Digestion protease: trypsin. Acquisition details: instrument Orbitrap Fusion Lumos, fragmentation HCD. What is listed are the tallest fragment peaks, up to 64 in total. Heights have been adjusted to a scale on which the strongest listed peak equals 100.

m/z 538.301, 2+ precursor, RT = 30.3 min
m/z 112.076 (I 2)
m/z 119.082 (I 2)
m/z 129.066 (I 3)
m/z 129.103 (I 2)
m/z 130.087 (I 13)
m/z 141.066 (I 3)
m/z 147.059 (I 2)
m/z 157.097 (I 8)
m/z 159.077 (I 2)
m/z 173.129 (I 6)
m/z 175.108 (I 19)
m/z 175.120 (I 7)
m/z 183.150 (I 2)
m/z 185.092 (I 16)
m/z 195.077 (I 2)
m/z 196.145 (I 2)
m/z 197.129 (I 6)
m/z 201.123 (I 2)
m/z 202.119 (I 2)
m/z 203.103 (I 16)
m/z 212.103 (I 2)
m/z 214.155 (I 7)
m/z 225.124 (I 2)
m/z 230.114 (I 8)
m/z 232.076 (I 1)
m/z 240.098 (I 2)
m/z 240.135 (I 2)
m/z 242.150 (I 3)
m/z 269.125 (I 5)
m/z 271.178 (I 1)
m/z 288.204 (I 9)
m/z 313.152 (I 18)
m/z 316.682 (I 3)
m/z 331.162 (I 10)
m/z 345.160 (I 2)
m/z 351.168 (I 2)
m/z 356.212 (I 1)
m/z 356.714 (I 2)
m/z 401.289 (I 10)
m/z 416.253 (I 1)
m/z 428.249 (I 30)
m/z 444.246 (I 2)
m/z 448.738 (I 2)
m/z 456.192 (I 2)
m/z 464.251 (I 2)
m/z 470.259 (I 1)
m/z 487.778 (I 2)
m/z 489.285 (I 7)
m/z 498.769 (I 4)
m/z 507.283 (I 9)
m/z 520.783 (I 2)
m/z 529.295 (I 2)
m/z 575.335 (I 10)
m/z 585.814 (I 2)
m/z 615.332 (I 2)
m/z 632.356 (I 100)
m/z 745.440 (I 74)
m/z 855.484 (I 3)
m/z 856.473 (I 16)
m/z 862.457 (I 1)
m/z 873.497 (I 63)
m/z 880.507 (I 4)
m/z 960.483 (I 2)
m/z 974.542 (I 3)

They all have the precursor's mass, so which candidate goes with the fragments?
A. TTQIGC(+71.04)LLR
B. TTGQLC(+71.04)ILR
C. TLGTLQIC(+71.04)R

Option A. Matched b and y ions per candidate: 13 for A, 8 for B and 3 for C.

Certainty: strong
Fragment matches:
| m/z | ion |
|---|---|
| 175.120 | y1 |
| 288.204 | y2 |
| 401.289 | y3 |
| 575.335 | y4 |
| 632.356 | y5 |
| 316.682 | y5(2+) |
| 745.440 | y6 |
| 873.497 | y7 |
| 974.542 | y8 |
| 487.778 | y8(2+) |
| 203.103 | b2 |
| 331.162 | b3 |
| 444.246 | b4 |
| 271.178 | y2-NH3 |
| 615.332 | y5-NH3 |
| 856.473 | y7-NH3 |
| 185.092 | b2-H2O |
| 313.152 | b3-H2O |
| 175.108 | a2 |
| 416.253 | a4 |
| 529.295 | prec-H2O(2+) |
| 202.119 | internal TQ-CO |
| 212.103 | internal TQ-H2O |
| 214.155 | internal QI-CO |
| 230.114 | internal TQ |
| 232.076 | internal GC(+71.04) |
| 242.150 | internal QI |
| 345.160 | internal IGC(+71.04) |